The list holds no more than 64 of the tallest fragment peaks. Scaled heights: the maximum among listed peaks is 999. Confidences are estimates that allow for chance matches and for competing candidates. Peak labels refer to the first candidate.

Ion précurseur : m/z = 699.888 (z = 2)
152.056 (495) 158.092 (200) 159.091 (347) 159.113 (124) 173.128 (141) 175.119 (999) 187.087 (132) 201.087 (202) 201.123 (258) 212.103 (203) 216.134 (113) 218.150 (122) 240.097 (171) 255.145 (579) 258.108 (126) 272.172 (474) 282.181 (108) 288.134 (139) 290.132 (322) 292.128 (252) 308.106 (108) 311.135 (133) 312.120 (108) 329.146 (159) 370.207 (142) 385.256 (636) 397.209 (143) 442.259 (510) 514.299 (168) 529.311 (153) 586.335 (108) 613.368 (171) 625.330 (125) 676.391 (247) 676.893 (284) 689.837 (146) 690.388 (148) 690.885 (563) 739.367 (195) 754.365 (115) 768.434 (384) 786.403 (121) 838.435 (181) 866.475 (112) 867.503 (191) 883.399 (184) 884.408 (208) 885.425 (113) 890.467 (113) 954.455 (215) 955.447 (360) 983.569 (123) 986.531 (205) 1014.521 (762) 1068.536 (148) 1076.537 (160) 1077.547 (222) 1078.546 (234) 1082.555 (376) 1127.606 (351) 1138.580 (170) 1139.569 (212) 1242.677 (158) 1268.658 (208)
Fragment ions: y1 (175.119) | y2 (272.172) | y3 (385.256) | y4 (514.299) | y5 (613.368) | y7++ (442.259) | b2 (201.123) | b7 (786.403) | b9 (1014.521) | b10 (1127.606) | y1-NH3 (158.092) | y2-NH3 (255.145) | y9-NH3 (1082.555) | y11-NH3 (1268.658) | b3-H2O (282.181) | a2 (173.128) | a9 (986.531) | p-H2O++ (690.885)
First choice: ISVSENRVEIPR
Match confidence: very strong
Other contenders: none close
Mods: none
Theoretical neutral mass: 1397.7627 Da
Intensity explained: 44%
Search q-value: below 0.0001
Taxon: Ruegeria pomeroyi
Observed mass: 1397.761 Da
Order not shown by the fragments: I1-S2, V3-E5, N6-R7
Probably mixed in: QEALAEEYTVSR [z=2] - b2 (258.108) | b3 (329.146) | y5 (625.330) | y8 (954.455) | y10 (1138.580)

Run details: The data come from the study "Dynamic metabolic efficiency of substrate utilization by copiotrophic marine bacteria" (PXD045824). Species in the dataset: Alteromonas macleodii and Ruegeria pomeroyi DSS-3. The digest was prepared with trypsin. Spectra from Orbitrap Fusion.